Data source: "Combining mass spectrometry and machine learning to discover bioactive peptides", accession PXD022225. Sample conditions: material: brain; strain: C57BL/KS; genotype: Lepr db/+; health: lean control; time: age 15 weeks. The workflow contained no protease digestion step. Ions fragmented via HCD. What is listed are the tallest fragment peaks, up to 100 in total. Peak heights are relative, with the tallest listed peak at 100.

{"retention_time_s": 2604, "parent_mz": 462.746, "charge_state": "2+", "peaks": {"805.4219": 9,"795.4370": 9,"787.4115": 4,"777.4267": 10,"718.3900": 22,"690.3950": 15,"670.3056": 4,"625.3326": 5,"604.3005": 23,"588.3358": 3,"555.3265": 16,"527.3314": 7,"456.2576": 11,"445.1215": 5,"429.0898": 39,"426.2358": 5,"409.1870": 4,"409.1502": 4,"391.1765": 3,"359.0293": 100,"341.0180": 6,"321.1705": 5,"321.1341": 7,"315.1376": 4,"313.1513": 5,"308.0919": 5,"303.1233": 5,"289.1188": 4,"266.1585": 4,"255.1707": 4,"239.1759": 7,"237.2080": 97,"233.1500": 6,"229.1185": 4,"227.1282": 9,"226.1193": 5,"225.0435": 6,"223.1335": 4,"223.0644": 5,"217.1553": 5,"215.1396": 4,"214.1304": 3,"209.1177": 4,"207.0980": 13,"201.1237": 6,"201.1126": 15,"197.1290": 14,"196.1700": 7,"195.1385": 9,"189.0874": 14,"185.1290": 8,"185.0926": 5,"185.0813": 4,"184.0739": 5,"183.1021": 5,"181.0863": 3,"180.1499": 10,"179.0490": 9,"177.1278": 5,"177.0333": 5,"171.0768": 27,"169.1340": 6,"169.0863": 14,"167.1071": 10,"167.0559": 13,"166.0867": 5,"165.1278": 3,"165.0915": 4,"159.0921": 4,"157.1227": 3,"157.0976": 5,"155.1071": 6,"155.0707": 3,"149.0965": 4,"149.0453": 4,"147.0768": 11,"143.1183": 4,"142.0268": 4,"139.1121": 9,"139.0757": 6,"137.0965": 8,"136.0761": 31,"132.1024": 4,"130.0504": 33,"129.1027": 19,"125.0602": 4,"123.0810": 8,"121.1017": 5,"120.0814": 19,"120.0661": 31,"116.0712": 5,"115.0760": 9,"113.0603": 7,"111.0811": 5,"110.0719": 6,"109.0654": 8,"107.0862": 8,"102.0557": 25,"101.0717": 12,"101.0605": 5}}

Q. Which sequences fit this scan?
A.
- (+42.01)-SGLRVYST: 0.99

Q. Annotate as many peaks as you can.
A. 102.06: a1, 120.07: y1, 130.05: b1, 136.08: imm(Y), 189.09: y2-H2O, 207.10: y2, 456.26: b4, 527.33: a5, 555.33: b5, 625.33: y5, 690.40: a6, 718.39: b6, 777.43: y7-H2O, 787.41: b7-H2O, 795.44: y7, 805.42: b7

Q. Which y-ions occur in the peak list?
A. y1, y2, y5 and y7.

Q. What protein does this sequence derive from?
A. SH3 domain-binding glutamic acid-rich-like protein 3 (Sh3bgrl3, Q91VW3), residues 2 to 9.